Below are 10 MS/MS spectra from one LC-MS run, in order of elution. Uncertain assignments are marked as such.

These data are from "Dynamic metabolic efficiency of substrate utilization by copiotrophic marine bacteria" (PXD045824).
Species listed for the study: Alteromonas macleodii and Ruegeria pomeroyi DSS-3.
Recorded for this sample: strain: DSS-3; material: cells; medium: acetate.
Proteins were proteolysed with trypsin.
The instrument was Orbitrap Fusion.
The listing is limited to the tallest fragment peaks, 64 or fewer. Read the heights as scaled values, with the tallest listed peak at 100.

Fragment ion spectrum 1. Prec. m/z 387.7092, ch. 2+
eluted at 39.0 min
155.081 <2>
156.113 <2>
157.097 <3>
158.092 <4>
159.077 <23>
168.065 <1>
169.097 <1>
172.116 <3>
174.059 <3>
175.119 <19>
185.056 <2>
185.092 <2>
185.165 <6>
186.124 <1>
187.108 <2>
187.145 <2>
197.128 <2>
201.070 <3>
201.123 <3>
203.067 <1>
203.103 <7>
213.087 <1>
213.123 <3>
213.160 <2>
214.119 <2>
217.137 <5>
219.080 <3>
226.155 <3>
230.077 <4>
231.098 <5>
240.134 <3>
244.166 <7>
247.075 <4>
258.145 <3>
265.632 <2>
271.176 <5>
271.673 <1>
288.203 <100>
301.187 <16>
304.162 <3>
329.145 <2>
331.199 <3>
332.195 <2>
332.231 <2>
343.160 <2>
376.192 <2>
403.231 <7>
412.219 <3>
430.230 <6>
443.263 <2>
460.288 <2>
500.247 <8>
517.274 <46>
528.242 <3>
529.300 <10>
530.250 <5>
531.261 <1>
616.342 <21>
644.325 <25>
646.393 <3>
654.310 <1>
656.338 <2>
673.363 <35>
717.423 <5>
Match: TGVNDIR, probability 99%
Calculated mass: 773.4032 Da; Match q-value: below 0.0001
Explained peaks: 157.097 is internal GV, 158.092 is y1-NH3, 159.077 is b2, 175.119 is y1, 186.124 is internal VN-CO, 214.119 is internal VN, 230.077 is internal ND, 240.134 is b3-H2O, 258.145 is b3, 271.176 is y2-NH3, 288.203 is y2, 329.145 is internal VND, 343.160 is internal NDI, 403.231 is y3, 500.247 is y4-NH3, 517.274 is y4, 616.342 is y5, 656.338 is y6-NH3, 673.363 is y6

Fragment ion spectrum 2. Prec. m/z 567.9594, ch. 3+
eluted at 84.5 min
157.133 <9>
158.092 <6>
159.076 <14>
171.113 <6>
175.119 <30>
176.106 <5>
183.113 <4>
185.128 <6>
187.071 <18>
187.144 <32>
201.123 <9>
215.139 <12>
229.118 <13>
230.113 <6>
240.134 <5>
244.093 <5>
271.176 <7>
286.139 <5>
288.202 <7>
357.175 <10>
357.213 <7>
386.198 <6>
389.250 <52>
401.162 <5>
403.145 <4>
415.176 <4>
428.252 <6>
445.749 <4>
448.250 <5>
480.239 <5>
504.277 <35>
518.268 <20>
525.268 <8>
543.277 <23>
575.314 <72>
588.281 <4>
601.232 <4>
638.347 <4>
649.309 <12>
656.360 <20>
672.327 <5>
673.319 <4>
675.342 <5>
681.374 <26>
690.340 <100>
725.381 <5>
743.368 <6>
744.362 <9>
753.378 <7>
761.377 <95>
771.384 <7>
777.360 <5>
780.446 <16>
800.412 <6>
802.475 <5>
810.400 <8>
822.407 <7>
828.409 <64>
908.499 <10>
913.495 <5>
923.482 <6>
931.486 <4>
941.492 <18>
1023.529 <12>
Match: KVEADLDGLADADTIR, probability 99%
Calculated mass: 1700.8581 Da; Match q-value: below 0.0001
Explained peaks: 157.133 is internal LA-CO, 158.092 is y1-NH3, 159.076 is internal AD-CO, 171.113 is internal GL, 175.119 is y1, 185.128 is internal LA, 187.071 is internal AD, 187.144 is internal TI-CO, 215.139 is internal TI, 271.176 is y2-NH3, 286.139 is internal LDG, 288.202 is y2, 357.213 is b3, 386.198 is b7^2, 389.250 is y3, 403.145 is internal DADT, 428.252 is b4, 504.277 is y4, 525.268 is b5-H2O, 543.277 is b5, 575.314 is y5, 638.347 is b6-H2O, 656.360 is b6, 672.327 is y6-H2O, 673.319 is y6-NH3, 690.340 is y6, 743.368 is y7-H2O, 753.378 is b7-H2O, 761.377 is y7, 771.384 is b7, 800.412 is a8, 810.400 is b8-H2O, 828.409 is b8, 913.495 is a9, 923.482 is b9-H2O, 931.486 is y9, 941.492 is b9
Likely co-fragmented peptide: IDQVIYVMR, charge 2, m/z 568.81; its peaks: 229.118 is b2, 357.175 is b3, 681.374 is y5, 780.446 is y6, 908.499 is y7, 1023.529 is y8

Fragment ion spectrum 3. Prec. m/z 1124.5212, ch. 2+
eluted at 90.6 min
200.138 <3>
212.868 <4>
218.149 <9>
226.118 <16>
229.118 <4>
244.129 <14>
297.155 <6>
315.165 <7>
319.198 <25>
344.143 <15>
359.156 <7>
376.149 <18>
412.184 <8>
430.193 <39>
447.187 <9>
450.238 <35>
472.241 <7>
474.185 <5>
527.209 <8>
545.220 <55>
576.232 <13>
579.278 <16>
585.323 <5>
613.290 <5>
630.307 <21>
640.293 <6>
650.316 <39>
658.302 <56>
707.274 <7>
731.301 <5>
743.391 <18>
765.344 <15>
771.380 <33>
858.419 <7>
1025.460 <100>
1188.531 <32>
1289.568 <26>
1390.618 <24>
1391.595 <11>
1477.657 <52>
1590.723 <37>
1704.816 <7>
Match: ADKDDILSTTYPYDAEMTAK, probability 99%
Calculated mass: 2247.0253 Da; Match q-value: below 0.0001
Explained peaks: 200.138 is y2-H2O, 218.149 is y2, 229.118 is internal DI, 244.129 is internal DK, 297.155 is b3-H2O, 315.165 is b3, 319.198 is y3, 344.143 is internal DDI, 359.156 is internal DKD, 376.149 is internal PYD, 412.184 is b4-H2O, 430.193 is b4, 447.187 is internal PYDA, 450.238 is y4, 472.241 is internal KDDI, 474.185 is internal DKDD, 527.209 is b5-H2O, 545.220 is b5, 576.232 is internal PYDAE, 579.278 is y5, 630.307 is a6, 640.293 is b6-H2O, 650.316 is y6, 658.302 is b6, 707.274 is internal PYDAEM, 743.391 is a7, 765.344 is y7, 771.380 is b7, 858.419 is b8, 1025.460 is y9, 1188.531 is y10, 1289.568 is y11, 1390.618 is y12, 1477.657 is y13, 1590.723 is y14

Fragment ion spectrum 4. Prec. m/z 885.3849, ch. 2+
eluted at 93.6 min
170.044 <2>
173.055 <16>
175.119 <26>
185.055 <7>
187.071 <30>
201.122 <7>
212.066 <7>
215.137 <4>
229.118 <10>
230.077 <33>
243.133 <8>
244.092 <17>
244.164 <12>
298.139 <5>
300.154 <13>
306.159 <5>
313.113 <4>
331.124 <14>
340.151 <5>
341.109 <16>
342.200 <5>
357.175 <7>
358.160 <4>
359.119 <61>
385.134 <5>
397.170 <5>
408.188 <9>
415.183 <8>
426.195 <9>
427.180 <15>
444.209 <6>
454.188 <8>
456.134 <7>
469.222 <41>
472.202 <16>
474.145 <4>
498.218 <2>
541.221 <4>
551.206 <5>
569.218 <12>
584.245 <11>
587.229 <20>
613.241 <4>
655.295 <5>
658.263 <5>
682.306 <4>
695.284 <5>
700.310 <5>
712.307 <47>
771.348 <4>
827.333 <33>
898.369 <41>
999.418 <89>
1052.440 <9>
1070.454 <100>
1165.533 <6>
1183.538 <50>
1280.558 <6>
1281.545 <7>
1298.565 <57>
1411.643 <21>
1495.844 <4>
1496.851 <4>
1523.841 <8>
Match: DGGELDLATADQDYMR, probability 99%
Calculated mass: 1768.7574 Da; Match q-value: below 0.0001
Explained peaks: 173.055 is b2, 175.119 is y1, 187.071 is internal GE, 201.122 is internal LD-CO, 212.066 is b3-H2O, 215.137 is internal EL-CO, 229.118 is internal LD, 230.077 is b3, 243.133 is internal EL, 244.092 is internal DQ, 300.154 is internal GEL, 306.159 is y2, 331.124 is a4, 340.151 is internal ELD-H2O, 341.109 is b4-H2O, 342.200 is internal LDL, 357.175 is internal GGEL, 358.160 is internal ELD, 359.119 is b4, 415.183 is internal GELD, 444.209 is a5, 454.188 is b5-H2O, 469.222 is y3, 472.202 is b5, 569.218 is b6-H2O, 584.245 is y4, 587.229 is b6, 682.306 is b7-H2O, 695.284 is y5-NH3, 700.310 is b7, 712.307 is y5, 771.348 is b8, 827.333 is y6, 898.369 is y7, 999.418 is y8, 1052.440 is y9-H2O, 1070.454 is y9, 1165.533 is y10-H2O, 1183.538 is y10, 1280.558 is y11-H2O, 1281.545 is y11-NH3, 1298.565 is y11, 1411.643 is y12

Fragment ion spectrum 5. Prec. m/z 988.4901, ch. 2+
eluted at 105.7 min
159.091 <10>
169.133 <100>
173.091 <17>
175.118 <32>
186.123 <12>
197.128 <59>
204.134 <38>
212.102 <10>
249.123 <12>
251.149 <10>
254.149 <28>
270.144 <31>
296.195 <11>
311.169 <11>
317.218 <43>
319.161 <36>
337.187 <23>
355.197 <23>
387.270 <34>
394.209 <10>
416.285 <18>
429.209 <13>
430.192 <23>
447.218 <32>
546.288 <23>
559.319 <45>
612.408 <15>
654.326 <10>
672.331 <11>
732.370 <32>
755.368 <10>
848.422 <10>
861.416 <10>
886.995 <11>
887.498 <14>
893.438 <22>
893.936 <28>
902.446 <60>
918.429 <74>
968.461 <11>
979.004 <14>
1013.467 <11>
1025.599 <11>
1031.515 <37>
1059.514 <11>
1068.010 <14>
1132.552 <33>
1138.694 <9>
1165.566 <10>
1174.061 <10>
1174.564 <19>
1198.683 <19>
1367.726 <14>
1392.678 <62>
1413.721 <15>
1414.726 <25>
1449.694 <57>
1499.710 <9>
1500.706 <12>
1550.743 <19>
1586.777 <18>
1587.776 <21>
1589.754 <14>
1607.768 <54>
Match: TAPVGTGPYTLGEWVQGDK, probability 98%
Calculated mass: 1974.9687 Da; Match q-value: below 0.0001
Explained peaks: 159.091 is immonium W, 169.133 is internal PV-CO, 173.091 is b2, 197.128 is internal PV, 254.149 is internal PVG, 270.144 is b3, 319.161 is y3, 355.197 is internal PVGT, 429.209 is y4-H2O, 430.192 is y4-NH3, 447.218 is y4, 546.288 is y5, 732.370 is y6, 861.416 is y7, 893.438 is y17-H2O^2, 893.936 is y17-NH3^2, 902.446 is y17^2, 918.429 is y8, 1031.515 is y9, 1132.552 is y10, 1392.678 is y12, 1449.694 is y13, 1550.743 is y14, 1589.754 is y15-H2O, 1607.768 is y15

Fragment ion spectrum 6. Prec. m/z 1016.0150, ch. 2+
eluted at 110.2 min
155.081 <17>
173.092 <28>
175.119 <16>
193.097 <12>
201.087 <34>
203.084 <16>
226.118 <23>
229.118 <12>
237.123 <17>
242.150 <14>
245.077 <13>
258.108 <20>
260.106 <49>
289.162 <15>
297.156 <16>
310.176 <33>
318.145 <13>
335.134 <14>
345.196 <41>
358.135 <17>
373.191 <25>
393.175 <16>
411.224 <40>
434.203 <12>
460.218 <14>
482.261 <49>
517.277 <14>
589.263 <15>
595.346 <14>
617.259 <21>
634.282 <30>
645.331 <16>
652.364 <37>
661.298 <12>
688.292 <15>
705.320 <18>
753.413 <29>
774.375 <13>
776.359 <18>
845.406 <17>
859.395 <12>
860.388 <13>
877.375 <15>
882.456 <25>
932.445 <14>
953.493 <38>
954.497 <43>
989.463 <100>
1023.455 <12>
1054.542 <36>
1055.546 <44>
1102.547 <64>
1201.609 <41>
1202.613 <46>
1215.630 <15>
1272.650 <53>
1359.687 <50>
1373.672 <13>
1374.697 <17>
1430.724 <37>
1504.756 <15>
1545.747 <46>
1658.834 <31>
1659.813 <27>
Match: MAGILDASGLIGSAEQTGSPR, probability 99%
Calculated mass: 2030.0103 Da; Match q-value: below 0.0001
Explained peaks: 175.119 is y1, 203.084 is b2, 242.150 is internal AGI, 260.106 is b3, 345.196 is a4, 373.191 is b4, 517.277 is y5, 645.331 is y6, 774.375 is y7, 845.406 is y8, 932.445 is y9, 989.463 is y10, 1102.547 is y11, 1215.630 is y12, 1272.650 is y13, 1359.687 is y14, 1430.724 is y15, 1545.747 is y16, 1658.834 is y17
Likely co-fragmented peptide: AEGYNVAATYAGNDEAATAFTAETGIATYK, charge 3, m/z 1014.47; its peaks: 201.087 is b2, 258.108 is b3, 310.176 is y2, 411.224 is y3, 482.261 is y4, 595.346 is y5, 634.282 is b6, 652.364 is y6, 705.320 is b7, 753.413 is y7, 776.359 is b8, 882.456 is y8, 953.493 is y9, 1054.542 is y10, 1201.609 is y11

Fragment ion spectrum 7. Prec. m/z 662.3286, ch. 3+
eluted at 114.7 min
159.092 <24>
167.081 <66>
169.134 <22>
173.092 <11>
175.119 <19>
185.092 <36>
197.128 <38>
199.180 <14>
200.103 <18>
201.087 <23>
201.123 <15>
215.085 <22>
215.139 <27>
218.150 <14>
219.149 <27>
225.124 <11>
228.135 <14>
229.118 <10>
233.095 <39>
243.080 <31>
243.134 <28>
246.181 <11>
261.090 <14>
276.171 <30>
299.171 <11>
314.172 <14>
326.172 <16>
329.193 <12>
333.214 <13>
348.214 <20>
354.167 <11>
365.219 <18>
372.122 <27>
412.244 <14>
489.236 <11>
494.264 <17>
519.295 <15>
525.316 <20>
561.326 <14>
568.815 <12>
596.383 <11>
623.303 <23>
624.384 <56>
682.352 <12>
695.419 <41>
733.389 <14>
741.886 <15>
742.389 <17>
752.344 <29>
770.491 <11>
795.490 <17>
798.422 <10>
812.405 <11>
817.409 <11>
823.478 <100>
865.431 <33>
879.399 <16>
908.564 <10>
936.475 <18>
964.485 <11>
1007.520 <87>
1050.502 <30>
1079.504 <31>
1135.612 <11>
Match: EMEIEAFKPVEYWSVK, probability 99%
Calculated mass: 1983.9652 Da; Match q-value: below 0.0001
Explained peaks: 159.092 is immonium W, 233.095 is a2, 243.080 is b2-H2O, 246.181 is y2, 261.090 is b2, 314.172 is internal IEA, 326.172 is internal PVE, 333.214 is y3, 372.122 is b3-H2O, 489.236 is internal PVEY, 519.295 is y4, 682.352 is y5, 741.886 is y12^2, 742.389 is y12^2+i, 798.422 is y13^2, 1007.520 is y8, 1135.612 is y9
Likely co-fragmented peptide: ATRPVVAQINALEEEFAK, charge 3, m/z 662.69; its peaks: 173.092 is b2, 218.150 is y2, 329.193 is b3, 365.219 is y3, 494.264 is y4, 525.316 is b5, 623.303 is y5, 624.384 is b6, 695.419 is b7, 752.344 is y6, 823.478 is b8, 865.431 is y7

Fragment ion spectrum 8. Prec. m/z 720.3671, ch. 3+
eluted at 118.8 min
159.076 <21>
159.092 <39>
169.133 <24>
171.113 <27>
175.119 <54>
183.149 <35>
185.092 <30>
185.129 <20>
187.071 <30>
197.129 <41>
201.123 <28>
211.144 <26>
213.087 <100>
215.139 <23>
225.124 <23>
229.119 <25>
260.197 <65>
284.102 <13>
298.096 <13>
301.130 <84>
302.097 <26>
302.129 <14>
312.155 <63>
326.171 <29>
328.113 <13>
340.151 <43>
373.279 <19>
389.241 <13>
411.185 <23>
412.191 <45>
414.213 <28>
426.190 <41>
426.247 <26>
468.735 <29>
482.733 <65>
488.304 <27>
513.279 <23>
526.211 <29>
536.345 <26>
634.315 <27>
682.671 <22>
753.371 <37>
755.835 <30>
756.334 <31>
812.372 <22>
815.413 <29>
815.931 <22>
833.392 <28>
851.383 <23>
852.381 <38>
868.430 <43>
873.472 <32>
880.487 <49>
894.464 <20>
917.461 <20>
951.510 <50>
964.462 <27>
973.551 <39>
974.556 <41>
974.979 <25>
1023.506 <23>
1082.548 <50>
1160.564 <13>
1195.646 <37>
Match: IPDVLEC(cam)HLMAGTADYILK, probability 99%
Calculated mass: 2158.0802 Da; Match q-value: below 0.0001
Explained peaks: 183.149 is a2, 211.144 is b2, 260.197 is y2, 312.155 is internal PDV, 326.171 is b3, 373.279 is y3, 482.733 is b8^2, 536.345 is y4, 682.671 is y18^3, 812.372 is b15^2, 880.487 is y8, 917.461 is y16^2, 951.510 is y9, 964.462 is b8, 974.979 is y17^2, 1023.506 is y18^2, 1082.548 is y10, 1195.646 is y11

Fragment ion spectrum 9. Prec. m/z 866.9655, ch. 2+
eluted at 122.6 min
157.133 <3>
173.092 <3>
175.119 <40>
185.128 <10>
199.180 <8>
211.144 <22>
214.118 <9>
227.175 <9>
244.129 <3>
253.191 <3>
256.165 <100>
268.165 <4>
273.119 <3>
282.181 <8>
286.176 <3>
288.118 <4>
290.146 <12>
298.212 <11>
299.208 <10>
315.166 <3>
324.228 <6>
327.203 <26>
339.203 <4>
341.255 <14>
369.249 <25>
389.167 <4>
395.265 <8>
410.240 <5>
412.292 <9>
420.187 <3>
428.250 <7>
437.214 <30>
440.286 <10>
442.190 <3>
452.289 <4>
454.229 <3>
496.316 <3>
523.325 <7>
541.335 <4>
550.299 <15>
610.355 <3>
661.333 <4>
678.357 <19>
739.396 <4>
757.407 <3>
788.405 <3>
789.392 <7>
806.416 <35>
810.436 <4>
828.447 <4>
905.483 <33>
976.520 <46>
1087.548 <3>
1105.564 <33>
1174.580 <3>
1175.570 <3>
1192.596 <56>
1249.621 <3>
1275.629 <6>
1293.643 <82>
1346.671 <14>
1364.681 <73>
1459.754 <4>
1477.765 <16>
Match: AALLATSEAVQQIFDR, probability 99%
Calculated mass: 1731.9155 Da; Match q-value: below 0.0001
Explained peaks: 157.133 is internal AL-CO, 173.092 is internal AT, 175.119 is y1, 185.128 is internal AL, 199.180 is internal LL-CO, 227.175 is internal LL, 256.165 is b3, 268.165 is internal LAT-H2O, 273.119 is y2-NH3, 286.176 is internal LAT, 288.118 is internal SEA, 290.146 is y2, 298.212 is internal ALL, 341.255 is a4, 369.249 is b4, 389.167 is internal ATSE, 412.292 is a5, 420.187 is y3-NH3, 437.214 is y3, 440.286 is b5, 523.325 is b6-H2O, 541.335 is b6, 550.299 is y4, 610.355 is b7-H2O, 661.333 is y5-NH3, 678.357 is y5, 757.407 is b8, 788.405 is y6-H2O, 789.392 is y6-NH3, 806.416 is y6, 810.436 is b9-H2O, 828.447 is b9, 905.483 is y7, 976.520 is y8, 1087.548 is y9-H2O, 1105.564 is y9, 1174.580 is y10-H2O, 1175.570 is y10-NH3, 1192.596 is y10, 1275.629 is y11-H2O, 1293.643 is y11, 1346.671 is y12-H2O, 1364.681 is y12, 1459.754 is y13-H2O, 1477.765 is y13

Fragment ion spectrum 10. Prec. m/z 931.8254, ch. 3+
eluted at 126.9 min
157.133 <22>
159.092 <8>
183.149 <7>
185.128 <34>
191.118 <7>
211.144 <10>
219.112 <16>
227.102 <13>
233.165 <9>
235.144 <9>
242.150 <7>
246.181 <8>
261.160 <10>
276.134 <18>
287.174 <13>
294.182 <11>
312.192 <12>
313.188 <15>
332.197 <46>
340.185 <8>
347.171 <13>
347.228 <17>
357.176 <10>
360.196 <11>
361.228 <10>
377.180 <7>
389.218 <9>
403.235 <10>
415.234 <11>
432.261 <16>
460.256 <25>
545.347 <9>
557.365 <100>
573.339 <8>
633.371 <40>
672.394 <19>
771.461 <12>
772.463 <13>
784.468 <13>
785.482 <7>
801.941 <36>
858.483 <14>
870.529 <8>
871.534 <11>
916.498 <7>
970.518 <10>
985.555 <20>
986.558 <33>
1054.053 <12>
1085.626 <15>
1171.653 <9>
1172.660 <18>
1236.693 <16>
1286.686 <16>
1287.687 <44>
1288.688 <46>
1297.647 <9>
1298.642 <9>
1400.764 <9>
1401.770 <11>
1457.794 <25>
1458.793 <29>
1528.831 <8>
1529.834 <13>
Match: FLSPEIFEDLPPPAAPARPDPLTFR, probability 60%
Explained peaks: 233.165 is a2, 261.160 is b2, 633.371 is y5, 801.941 is y15^2, 858.483 is y16^2, 1054.053 is y19^2